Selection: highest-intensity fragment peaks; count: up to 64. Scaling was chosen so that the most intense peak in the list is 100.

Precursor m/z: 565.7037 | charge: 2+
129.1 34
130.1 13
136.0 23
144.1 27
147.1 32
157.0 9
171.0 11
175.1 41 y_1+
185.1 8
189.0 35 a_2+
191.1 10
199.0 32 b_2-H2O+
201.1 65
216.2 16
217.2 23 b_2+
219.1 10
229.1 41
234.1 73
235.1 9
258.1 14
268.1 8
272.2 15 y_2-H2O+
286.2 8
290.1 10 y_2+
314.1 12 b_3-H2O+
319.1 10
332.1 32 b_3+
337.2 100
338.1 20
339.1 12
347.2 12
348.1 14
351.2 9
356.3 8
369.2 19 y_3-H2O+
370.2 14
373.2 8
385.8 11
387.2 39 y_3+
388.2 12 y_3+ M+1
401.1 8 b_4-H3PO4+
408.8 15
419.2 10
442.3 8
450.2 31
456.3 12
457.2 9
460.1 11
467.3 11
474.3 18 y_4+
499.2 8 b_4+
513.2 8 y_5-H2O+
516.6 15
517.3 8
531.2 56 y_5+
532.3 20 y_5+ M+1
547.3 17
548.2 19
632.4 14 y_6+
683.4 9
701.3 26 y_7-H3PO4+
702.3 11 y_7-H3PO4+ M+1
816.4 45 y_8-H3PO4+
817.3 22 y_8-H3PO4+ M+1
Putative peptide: DTDS[Phospho]TGSPDR - 95%
PTMs: phosphorylation on S4
Formula: C39H64N13O24P
Monoisotopic mass: 1129.3925 Da
Precursor mass error: +0.3 ppm
Explained intensity: 39%
From protein: SH3-containing GRB2-like protein 3-interacting protein 1 (Sgip1, Q8VD37)
Position in protein: 21-30
Taxon: Mus musculus
Neutral mass: 1129.393 Da

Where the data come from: In terms of species, the sample is from Mus musculus. Mass spectrometer: Orbitrap Fusion Lumos. Fragment tolerance: 0.5 m/z.